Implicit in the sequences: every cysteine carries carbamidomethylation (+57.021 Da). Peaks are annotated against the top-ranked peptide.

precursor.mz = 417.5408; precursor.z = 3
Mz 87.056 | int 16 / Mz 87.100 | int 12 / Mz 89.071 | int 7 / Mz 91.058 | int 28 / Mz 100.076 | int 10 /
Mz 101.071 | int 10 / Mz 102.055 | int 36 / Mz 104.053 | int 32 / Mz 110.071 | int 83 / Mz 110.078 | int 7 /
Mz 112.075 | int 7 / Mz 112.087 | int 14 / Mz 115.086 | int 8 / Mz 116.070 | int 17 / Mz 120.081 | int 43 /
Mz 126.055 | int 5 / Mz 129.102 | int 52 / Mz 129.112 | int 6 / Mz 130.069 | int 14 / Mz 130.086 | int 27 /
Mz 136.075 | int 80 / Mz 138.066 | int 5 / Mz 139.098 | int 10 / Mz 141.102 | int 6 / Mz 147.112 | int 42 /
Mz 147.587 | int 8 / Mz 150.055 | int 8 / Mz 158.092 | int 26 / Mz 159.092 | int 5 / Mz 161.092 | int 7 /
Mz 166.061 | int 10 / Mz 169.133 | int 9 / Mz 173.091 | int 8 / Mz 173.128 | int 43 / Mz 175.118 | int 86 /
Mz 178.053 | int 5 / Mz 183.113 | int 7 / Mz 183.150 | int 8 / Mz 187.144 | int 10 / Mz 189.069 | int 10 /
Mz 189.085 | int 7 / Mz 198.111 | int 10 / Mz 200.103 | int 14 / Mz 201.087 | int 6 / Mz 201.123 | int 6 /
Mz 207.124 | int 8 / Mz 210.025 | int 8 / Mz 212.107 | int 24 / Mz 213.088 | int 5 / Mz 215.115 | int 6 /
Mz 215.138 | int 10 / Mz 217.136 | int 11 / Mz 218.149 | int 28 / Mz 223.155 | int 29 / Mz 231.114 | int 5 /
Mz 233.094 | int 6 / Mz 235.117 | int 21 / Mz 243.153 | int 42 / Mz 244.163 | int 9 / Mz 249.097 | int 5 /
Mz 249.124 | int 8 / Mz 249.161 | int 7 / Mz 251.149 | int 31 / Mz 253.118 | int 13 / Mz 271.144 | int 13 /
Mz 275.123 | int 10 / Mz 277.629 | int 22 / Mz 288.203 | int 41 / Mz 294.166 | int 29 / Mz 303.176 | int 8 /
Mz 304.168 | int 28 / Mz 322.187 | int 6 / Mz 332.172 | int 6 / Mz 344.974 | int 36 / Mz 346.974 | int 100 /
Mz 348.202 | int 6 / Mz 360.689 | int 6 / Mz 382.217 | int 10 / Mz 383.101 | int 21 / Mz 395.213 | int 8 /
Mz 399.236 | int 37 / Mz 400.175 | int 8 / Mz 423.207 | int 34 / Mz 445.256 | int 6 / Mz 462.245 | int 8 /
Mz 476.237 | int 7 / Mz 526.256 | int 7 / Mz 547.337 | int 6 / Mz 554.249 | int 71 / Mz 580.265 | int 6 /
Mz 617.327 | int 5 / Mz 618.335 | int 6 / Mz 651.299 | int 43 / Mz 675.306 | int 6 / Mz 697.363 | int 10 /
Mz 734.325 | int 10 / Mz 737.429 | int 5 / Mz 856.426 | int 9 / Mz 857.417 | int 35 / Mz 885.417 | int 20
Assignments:
  253.12 y2
  697.36 y6
  294.17 b2
  147.59 b2^2
  423.21 b3
  212.11 b3^2
  554.25 b4
  277.63 b4^2
  651.30 b5
  885.42 b7
  129.11 a1
  395.21 a3
  526.26 a4
  857.42 a7
  332.17 internal PPH
  348.20 internal PHI
  445.26 internal PPHI
  102.06 immonium E
  104.05 immonium M
  110.07 immonium H
  112.09 immonium R-17
  136.08 immonium Y
Call: RHEMPPHIYA
Probability correct: 0.95
Modifications: none
Theoretical neutral mass: 1249.6026 Da
Error: -1.6 ppm
Bonds covered: 6 of 9
Residues the ladder does not order: R1-H2, P6-H7, Y9-A10

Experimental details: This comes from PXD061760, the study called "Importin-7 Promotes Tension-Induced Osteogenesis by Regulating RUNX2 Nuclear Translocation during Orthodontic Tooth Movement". Origin (species): Rattus norvegicus. Sample details: material: bone marrow mesenchymal stem cells (lysate); pull-down: IgG control; extract: immunoprecipitate. Proteolysis: trypsin. Analysis was carried out on Q Exactive. Fragment peaks have been charge-reduced to 1+ wherever their charge could be determined.